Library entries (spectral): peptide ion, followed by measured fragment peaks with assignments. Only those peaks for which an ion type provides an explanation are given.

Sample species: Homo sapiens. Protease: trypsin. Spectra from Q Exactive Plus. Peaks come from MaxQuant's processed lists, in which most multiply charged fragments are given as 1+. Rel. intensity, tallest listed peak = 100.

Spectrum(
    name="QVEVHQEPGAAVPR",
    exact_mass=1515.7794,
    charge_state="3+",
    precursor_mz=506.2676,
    ms2={110.07: (60, "immonium H"), 127.09: (7, "internal PG-CO"), 129.07: (6, "internal GA"), 155.08: (17, "internal PG"), 175.12: (16, "y1"), 199.11: (12, "internal EP-CO"), 200.14: (11, "a2"), 209.09: (7, "internal EP-H2O"), 211.11: (5, "b2-NH3"), 226.12: (10, "internal PGA"), 227.10: (16, "internal EP"), 255.15: (21, "y2-NH3"), 266.12: (8, "internal HQ"), 272.17: (28, "y2"), 297.16: (9, "b5 2+"), 339.17: (6, "b3-H2O"), 371.24: (8, "y3"), 396.22: (5, "internal PGAAV"), 438.24: (11, "b4-H2O"), 442.28: (26, "y4"), 513.31: (18, "y5"), 570.34: (47, "y6"), 575.30: (11, "b5-H2O"), 576.28: (12, "b5-NH3"), 667.39: (100, "y7"), 703.35: (16, "b6-H2O"), 704.34: (13, "b6-NH3"), 796.43: (11, "y8"), 833.38: (18, "b7-NH3"), 924.49: (11, "y9")}
)
How sure: very high

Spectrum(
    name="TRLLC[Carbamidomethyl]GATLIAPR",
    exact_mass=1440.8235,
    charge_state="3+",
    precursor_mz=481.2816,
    ms2={133.04: (7, "immonium C(cam)"), 175.12: (35, "y1"), 255.15: (38, "y2-NH3"), 272.17: (23, "y2"), 343.21: (58, "y3"), 456.29: (100, "y4"), 484.32: (16, "b4"), 569.38: (32, "y5"), 670.42: (31, "y6"), 673.38: (9, "a6"), 701.37: (36, "b6"), 744.41: (28, "a7"), 772.41: (19, "b7"), 855.45: (20, "b8-H2O")}
)
How sure: very high

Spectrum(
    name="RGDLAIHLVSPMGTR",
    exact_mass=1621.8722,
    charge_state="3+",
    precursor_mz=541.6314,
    ms2={159.08: (4, "internal GT"), 175.12: (24, "y1"), 185.09: (7, "internal SP"), 223.15: (5, "internal IH-CO"), 251.15: (6, "internal IH"), 329.16: (10, "b3"), 442.24: (4, "b4"), 485.28: (6, "a5"), 513.28: (31, "b5"), 544.25: (5, "y5-NH3"), 561.28: (20, "y5"), 598.36: (41, "a6"), 626.36: (100, "b6"), 648.31: (37, "y6"), 735.42: (4, "a7"), 747.38: (57, "y7"), 763.42: (68, "b7"), 860.46: (36, "y8"), 876.50: (7, "b8")}
)
How sure: very high

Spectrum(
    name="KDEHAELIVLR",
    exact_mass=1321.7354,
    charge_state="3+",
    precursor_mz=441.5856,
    ms2={102.06: (44, "immonium E"), 110.07: (48, "immonium H"), 112.09: (14, "immonium R-NH3"), 158.09: (23, "y1-NH3"), 175.12: (100, "y1"), 244.13: (15, "b2"), 247.11: (18, "b4-NH3 2+"), 271.18: (17, "y2-NH3"), 288.20: (24, "y2"), 382.13: (15, "internal DEH"), 387.27: (72, "y3"), 493.20: (19, "b4-NH3"), 500.36: (64, "y4"), 510.23: (41, "b4"), 613.44: (46, "y5"), 693.28: (20, "b6-NH3"), 710.31: (13, "b6"), 742.48: (32, "y6"), 813.52: (28, "y7"), 950.58: (14, "y8")}
)
How sure: very high

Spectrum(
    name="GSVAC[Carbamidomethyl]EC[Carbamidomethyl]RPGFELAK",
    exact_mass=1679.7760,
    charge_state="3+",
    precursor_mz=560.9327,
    ms2={120.08: (5, "immonium F"), 129.10: (23, "y1-H2O"), 130.09: (16, "y1-NH3"), 145.06: (6, "b2"), 147.11: (24, "y1"), 200.14: (6, "y2-H2O"), 218.15: (19, "y2"), 226.12: (23, "b3-H2O"), 244.13: (5, "b3"), 331.23: (7, "y3"), 589.33: (8, "y5-H2O"), 1077.56: (10, "y9"), 1206.60: (10, "y10"), 1366.62: (53, "y11"), 1437.66: (100, "y12"), 1536.72: (11, "y13")}
)
How sure: very high